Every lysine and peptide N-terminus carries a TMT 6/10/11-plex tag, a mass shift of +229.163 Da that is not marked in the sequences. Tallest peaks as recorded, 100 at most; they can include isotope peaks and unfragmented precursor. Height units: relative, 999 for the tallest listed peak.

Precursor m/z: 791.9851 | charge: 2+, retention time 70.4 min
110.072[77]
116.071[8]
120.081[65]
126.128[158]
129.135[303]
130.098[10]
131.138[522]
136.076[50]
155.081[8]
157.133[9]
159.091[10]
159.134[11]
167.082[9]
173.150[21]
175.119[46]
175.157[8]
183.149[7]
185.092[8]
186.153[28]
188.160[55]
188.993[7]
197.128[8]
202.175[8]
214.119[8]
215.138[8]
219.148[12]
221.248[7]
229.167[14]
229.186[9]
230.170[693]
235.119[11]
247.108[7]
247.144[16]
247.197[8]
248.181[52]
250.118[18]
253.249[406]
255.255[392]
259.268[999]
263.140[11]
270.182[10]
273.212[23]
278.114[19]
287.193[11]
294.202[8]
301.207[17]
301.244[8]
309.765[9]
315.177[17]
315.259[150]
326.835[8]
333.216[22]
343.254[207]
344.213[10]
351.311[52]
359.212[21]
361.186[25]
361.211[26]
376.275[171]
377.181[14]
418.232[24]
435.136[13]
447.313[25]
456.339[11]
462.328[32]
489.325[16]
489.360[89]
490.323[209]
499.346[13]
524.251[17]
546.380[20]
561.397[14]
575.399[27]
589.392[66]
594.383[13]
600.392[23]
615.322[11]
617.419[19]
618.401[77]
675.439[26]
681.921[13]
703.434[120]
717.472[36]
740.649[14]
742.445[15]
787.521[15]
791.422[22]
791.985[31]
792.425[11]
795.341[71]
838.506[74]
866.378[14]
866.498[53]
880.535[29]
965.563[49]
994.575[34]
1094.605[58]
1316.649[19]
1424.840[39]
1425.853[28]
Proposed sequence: IFVNYVEIK
Reliability: firm
Not ruled out: none
Monoisotopic mass: 1581.9536 Da | Precursor error: +1.3 ppm | Intensity explained: 53% | Backbone bonds with an ion: 8 of 8 | Neutral mass: 1581.956 Da | Specificity: one end was not made by the enzyme
Ion assignments: imm(F) 120.081, reporter ion 126.128, reporter ion 129.135, reporter ion 131.138, imm(Y) 136.076, tag ion 230.170, a1 315.259, b1 343.254, int. FVN 361.186, y1 376.275, int. VNY 377.181, a2 462.328, y2 489.360, b2 490.323, int. FVNY 524.251, a3 561.397, b3 589.392, y3-H2O 600.392, y3 618.401, a4 675.439, b4 703.434, y4 717.472, p++ 791.985, a5 838.506, b5 866.498, y5 880.535, b6 965.563, y6 994.575, b7 1094.605

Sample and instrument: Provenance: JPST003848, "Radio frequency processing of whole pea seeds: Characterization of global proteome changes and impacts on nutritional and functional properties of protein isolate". The sample material stems from Lathyrus oleraceus subsp. oleraceus. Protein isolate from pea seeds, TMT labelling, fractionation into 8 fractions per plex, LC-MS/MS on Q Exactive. The sample: material: seed protein isolate. The digesting enzyme was trypsin. The measurements were made on Q Exactive.